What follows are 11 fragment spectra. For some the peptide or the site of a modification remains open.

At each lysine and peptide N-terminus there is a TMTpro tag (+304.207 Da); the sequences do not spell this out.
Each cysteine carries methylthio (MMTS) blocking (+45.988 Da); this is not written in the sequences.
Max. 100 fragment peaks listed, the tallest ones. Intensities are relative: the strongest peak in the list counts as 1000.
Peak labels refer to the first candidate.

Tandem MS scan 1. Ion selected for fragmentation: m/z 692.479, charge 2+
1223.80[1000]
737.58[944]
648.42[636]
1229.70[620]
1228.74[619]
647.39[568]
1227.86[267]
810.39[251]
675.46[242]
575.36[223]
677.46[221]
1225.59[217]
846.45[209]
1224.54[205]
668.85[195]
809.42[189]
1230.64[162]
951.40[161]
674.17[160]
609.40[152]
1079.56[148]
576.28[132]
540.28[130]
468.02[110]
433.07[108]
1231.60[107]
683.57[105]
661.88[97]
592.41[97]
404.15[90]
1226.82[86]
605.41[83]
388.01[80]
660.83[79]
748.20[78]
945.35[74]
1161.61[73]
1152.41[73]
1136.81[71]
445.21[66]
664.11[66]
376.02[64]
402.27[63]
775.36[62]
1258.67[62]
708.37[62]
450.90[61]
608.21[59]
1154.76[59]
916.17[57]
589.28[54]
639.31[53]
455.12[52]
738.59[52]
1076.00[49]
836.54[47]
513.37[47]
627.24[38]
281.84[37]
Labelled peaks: no assignments
Best match: no confident match

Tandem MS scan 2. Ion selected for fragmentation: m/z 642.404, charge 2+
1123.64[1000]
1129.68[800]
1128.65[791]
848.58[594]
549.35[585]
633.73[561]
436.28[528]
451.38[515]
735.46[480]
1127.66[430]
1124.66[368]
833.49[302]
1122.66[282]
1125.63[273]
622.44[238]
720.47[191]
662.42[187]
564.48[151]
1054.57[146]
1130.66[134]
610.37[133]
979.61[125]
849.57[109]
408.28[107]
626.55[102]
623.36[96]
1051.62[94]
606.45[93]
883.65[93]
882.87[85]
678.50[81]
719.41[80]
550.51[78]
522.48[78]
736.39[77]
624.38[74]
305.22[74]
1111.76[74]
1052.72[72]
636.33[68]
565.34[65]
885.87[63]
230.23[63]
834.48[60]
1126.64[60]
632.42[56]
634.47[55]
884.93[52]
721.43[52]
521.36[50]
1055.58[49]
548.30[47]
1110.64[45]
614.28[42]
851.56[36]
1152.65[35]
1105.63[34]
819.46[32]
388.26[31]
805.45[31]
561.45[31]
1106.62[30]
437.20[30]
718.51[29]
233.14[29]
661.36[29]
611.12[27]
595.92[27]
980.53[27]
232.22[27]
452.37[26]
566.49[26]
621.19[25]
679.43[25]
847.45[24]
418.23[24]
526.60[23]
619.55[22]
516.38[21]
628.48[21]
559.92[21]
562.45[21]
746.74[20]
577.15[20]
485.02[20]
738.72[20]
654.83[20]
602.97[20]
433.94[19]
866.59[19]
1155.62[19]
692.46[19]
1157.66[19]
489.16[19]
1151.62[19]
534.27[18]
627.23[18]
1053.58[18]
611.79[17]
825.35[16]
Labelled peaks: no assignments
Best match: none found

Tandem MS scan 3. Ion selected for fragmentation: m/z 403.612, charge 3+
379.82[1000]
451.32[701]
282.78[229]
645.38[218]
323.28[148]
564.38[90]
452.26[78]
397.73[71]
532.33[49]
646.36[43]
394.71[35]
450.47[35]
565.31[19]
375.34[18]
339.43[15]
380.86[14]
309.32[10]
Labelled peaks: no assignments
Best match: no confident match

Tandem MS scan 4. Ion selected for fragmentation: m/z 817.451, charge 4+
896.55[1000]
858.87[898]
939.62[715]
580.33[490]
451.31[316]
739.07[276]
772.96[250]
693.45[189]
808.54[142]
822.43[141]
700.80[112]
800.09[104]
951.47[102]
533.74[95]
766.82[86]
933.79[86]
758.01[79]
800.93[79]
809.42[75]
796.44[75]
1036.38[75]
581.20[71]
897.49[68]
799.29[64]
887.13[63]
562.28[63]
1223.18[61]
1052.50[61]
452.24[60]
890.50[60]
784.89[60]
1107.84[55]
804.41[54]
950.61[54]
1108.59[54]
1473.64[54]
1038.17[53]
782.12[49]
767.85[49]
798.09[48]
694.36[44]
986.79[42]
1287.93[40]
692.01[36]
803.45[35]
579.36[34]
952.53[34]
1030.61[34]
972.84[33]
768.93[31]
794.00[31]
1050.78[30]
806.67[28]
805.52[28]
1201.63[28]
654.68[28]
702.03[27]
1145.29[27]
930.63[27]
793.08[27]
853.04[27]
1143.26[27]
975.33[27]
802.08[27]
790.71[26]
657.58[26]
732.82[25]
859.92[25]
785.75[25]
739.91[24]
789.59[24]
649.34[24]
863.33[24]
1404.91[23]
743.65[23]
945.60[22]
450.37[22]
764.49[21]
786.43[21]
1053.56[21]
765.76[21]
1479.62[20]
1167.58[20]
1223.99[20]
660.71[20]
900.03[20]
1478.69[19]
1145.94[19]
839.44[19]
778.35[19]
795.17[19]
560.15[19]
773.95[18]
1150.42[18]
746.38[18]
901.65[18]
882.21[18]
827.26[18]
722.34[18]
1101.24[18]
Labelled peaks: y1 +K at 451.31, y2 +E at 580.33, y3 +L at 693.45, y4 +E at 822.43, y5 +E at 951.47, y6 +T at 1052.50, y7 +D at 1167.58, b6^2 at 800.09, b11^3 at 700.80, b12^3 +D at 739.07, b13^3 +T at 772.96, b14^2 +E at 1223.18, b15^3 +E at 858.87, b16^3 +L at 896.55, b17^3 +E at 939.62, y4-H2O at 804.41, b13-H2O^3 at 766.82, b17-H2O^3 or b17-NH3^3 at 933.79, y1 isotope at 452.24, y2 isotope at 581.20, y3 isotope at 694.36, y5 isotope at 952.53, y6 isotope at 1053.56
Best match: KKQGEDNSTAQDTEELEK (prob. 0.95)
Calculated mass: 3265.7784 Da

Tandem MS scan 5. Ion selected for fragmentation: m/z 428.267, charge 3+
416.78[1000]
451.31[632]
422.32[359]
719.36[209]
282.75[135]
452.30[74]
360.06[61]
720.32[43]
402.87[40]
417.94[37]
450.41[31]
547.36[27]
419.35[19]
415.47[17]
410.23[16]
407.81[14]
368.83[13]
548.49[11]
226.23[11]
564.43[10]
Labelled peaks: no assignments
Best match: no peptide assigned

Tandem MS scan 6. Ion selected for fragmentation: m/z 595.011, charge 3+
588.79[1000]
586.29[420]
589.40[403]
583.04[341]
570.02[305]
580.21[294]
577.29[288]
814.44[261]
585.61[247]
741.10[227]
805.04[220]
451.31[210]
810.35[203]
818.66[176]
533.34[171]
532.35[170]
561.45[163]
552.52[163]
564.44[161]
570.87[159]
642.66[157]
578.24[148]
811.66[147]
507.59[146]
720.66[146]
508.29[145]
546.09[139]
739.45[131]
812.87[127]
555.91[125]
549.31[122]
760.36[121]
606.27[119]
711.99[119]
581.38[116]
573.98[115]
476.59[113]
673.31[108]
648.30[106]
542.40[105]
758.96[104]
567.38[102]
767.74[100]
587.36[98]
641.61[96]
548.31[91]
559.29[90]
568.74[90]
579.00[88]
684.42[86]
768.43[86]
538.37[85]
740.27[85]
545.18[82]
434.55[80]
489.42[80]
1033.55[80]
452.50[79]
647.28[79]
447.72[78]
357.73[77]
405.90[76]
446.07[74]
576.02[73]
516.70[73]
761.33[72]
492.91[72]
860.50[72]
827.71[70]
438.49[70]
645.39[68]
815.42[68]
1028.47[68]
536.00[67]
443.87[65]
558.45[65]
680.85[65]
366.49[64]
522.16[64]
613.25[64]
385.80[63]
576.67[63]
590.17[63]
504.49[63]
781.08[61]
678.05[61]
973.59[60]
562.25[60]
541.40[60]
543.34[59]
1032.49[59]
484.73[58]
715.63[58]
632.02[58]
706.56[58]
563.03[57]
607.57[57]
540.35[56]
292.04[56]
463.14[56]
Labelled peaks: y4 at 545.18, y5 +Q at 673.31, y6 +H at 810.35, y6^2 at 405.90, y9^2 +SQL at 570.02, b2 +VQ at 532.35, b3 +I at 645.39, b5 +SQ at 860.50, b6 +L at 973.59, b7^2 +H at 555.91, b9^2 +QE at 684.42, b10^2 +I at 741.10, b11^2 +Q at 805.04, precursor-H2O^3 at 589.40
Best match: VQISQLHQEIQR (prob. 0.75); else anything else (prob. 0.25)

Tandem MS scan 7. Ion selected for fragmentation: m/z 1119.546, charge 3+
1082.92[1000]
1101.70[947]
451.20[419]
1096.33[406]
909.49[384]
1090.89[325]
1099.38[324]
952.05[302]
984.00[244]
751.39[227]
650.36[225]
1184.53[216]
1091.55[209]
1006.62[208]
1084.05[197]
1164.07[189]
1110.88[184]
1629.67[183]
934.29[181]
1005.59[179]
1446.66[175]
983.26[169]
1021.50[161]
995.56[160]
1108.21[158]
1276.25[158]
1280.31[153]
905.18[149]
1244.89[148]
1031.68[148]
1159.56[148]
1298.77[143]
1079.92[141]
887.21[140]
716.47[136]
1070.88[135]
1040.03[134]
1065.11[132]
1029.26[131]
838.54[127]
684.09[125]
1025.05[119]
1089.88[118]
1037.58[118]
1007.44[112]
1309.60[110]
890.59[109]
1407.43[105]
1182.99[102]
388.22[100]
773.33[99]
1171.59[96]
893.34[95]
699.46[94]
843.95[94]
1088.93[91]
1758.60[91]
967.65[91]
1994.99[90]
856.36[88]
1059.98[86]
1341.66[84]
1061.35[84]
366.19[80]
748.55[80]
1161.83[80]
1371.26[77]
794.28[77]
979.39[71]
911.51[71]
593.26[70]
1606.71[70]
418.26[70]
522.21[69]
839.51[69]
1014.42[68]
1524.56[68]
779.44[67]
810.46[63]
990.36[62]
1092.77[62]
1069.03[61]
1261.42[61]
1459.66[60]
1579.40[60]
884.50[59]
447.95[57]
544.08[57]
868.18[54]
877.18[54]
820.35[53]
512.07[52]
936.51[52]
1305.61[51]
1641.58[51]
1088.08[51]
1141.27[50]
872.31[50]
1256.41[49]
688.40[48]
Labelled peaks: no assignments
Best match: unassigned

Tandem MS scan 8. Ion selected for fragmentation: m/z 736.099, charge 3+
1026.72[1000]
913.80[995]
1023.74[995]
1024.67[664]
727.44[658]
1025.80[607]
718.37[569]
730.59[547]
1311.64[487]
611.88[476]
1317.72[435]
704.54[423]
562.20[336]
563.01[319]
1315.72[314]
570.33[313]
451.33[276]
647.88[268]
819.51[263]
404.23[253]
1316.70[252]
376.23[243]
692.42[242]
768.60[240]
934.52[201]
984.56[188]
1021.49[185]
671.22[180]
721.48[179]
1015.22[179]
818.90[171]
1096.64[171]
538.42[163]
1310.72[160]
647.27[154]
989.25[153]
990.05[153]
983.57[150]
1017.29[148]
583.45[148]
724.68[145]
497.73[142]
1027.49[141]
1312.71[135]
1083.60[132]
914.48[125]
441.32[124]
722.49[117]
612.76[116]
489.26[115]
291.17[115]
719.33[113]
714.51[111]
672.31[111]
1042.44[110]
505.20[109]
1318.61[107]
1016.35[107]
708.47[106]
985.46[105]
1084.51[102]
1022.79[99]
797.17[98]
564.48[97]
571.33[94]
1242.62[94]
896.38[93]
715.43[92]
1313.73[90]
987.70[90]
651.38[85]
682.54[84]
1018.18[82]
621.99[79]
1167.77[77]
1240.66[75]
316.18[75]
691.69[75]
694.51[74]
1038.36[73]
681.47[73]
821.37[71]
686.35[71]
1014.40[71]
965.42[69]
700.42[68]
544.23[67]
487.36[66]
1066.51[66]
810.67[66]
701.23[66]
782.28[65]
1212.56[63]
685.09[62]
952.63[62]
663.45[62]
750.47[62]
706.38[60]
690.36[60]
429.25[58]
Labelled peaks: y5 at 570.33, y6 +T at 671.22, y9 +ANQ at 984.56, y10 +V at 1083.60, y11 +E at 1212.56, y12^2 +L at 663.45, b3^2 +KGS at 441.32, b5^2 +LE at 562.20, b6^2 +V at 611.88, b7^2 +A at 647.88, b8^2 +N at 704.54, b9^2 +Q at 768.60, b10^2 +T at 818.90, b13^2 +PGL at 952.63, b12^2 or y8-NH3 at 896.38, y5 isotope at 571.33, y9 isotope at 985.46, y10 isotope at 1084.51
Best match: KGSLEVANQTPGLQR (prob. 0.99)
Calculated mass: 2205.2727 Da

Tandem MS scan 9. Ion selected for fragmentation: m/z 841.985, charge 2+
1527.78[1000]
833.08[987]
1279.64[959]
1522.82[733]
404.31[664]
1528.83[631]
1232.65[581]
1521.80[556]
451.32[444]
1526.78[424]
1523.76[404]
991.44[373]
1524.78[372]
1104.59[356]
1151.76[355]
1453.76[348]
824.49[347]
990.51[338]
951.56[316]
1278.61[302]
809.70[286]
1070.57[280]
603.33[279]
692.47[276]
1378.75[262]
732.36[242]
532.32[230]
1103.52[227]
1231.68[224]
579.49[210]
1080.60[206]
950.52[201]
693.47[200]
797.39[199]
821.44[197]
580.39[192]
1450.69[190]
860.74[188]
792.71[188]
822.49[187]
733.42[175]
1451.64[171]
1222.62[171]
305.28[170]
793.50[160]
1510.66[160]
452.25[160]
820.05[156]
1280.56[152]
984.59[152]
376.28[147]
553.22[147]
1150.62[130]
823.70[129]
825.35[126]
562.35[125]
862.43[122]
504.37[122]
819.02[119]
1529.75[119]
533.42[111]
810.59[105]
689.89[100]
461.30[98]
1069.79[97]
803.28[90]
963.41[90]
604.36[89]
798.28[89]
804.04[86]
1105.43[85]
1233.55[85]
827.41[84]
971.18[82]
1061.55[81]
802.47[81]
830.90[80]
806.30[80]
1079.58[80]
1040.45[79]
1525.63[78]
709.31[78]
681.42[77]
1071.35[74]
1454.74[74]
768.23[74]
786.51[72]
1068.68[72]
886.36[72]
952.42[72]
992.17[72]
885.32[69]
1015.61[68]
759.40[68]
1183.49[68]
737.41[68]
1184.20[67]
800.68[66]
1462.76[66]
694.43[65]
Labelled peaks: no assignments
Best match: no confident match

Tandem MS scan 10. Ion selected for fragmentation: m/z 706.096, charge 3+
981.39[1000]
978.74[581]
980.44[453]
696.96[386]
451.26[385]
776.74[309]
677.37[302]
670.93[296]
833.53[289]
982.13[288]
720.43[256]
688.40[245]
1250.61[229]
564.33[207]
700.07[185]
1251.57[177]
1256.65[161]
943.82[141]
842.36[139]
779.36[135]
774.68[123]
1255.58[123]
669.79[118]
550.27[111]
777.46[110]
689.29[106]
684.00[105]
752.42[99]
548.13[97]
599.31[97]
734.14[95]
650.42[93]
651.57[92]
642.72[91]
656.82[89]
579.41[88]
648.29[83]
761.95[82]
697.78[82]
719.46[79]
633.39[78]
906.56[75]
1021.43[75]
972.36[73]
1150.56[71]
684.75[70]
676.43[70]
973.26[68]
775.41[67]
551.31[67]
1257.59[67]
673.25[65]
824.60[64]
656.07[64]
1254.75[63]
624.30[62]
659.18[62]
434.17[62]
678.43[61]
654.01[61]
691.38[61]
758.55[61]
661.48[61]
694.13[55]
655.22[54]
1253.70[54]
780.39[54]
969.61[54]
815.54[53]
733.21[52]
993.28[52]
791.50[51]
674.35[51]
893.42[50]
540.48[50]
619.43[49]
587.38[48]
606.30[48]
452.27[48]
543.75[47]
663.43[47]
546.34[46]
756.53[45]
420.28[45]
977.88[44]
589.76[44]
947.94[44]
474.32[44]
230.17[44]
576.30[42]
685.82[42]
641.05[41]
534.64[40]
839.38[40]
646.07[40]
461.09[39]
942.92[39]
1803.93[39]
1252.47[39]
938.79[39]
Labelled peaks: y1 +K at 451.26, y2 +L at 564.33, y3 +L at 677.37, y6^2 +KEV at 669.79, y7^2 +E at 734.14, y9^2 +SE at 842.36, b1 +E at 434.17, b3 +SE at 650.42, b4 +E at 779.36, b5^2 +K at 606.30, b6^2 +E at 670.93, b7^2 +V at 720.43, b8^2 +L at 776.74, b9^2 +L at 833.53, y2-H2O at 546.34, y4-H2O at 758.55, precursor-H2O^3 at 700.07, y1 isotope at 452.27, y3 isotope at 678.43, b4 isotope at 780.39
Best match: ESEEKEVLLK (prob. 0.95)
Calculated mass: 2115.2609 Da

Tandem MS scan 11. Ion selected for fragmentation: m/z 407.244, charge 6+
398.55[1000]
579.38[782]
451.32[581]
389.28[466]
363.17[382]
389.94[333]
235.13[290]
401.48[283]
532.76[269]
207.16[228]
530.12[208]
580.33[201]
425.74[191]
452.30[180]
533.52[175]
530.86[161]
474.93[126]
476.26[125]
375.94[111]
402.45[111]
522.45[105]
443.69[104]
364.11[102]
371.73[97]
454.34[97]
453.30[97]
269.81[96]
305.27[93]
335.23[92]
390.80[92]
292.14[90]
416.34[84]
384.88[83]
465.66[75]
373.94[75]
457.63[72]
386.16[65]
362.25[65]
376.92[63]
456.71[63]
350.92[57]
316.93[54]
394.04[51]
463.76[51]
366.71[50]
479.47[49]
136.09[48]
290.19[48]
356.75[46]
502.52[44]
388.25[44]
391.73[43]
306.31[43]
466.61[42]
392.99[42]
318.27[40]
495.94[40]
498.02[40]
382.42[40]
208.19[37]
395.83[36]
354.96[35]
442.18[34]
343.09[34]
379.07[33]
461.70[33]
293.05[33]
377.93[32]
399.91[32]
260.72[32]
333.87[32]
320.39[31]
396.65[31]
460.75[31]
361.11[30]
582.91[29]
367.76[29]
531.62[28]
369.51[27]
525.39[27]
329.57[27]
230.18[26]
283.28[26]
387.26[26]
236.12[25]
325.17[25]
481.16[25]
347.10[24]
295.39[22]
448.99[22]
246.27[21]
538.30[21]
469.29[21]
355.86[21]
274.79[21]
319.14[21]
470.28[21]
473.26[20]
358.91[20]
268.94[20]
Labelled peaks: no assignments
Best match: no confident match

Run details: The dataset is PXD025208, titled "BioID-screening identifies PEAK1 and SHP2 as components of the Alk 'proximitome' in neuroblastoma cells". Source organism: Homo sapiens. Recorded for this sample: strain: neuroblastoma cell line expressing inducible ALK-BirA*; material: cells; extract: streptavidin pull-down of biotinylated proteins. Peptides were produced with trypsin as the protease. Note that the data were acquired on Orbitrap Fusion Lumos with CID fragmentation. MS2 resolution: low (0.5 m/z tolerance).